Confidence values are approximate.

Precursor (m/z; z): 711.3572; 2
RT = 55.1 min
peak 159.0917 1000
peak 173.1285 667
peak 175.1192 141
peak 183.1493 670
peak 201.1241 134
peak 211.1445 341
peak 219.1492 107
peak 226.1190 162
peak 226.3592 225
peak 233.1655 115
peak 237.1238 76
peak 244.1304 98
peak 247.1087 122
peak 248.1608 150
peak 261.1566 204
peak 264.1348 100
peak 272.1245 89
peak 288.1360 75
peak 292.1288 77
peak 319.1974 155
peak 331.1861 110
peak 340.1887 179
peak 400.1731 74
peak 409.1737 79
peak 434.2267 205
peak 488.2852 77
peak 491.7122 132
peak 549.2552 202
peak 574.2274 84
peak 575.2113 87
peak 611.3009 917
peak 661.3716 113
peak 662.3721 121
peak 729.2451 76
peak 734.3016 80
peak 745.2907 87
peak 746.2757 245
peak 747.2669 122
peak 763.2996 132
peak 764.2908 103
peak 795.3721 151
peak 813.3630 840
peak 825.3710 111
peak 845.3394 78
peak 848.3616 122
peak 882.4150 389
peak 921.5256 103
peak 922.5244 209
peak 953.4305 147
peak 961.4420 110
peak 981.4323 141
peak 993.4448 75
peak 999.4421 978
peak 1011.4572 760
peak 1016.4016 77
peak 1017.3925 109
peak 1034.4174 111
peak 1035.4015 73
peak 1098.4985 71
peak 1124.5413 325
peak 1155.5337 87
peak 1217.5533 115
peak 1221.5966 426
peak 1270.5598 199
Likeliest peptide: SIPLESC[Carbamidomethyl]FNINK
Match probability: 99%
Elemental formula: C62H100N16O20S | Theoretical neutral mass: 1420.7021 Da | Backbone bonds with an ion: 6 of 11 | Protein: Insulin receptor substrate 1 (IRS1, P35568) | Location: 63-74 | Taxon: Homo sapiens | Measured neutral mass: 1420.700 Da
Fragment ions: 173.1285 a2, 201.1241 b2, 244.1304 y2-NH3, 261.1566 y2, 340.1887 PLE internal, 488.2852 y4, 611.3009 y10++, 882.4150 y7, 993.4448 y8-H2O, 1011.4572 y8, 1124.5413 y9, 1221.5966 y10
Probable co-eluting peptide: QYANDNGVDGVWTYDDATK/3 at m/z 711.31, with 248.1608 y2, 292.1288 b2, 319.1974 y3, 434.2267 y4, 549.2552 y5, 763.2996 b7, 813.3630 y7, 999.4421 y8, 1034.4174 b10, 1155.5337 y10, 1270.5598 y11

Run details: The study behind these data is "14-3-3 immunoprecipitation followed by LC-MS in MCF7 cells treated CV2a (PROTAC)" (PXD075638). Sample organism: Homo sapiens. Conditions of this sample: strain: MCF7; material: cells; extract: pan-14-3-3 immunoprecipitation. The peptides come from proteins digested with trypsin. For these measurements the instrument was Orbitrap Exploris 480 and fragmentation was done by HCD.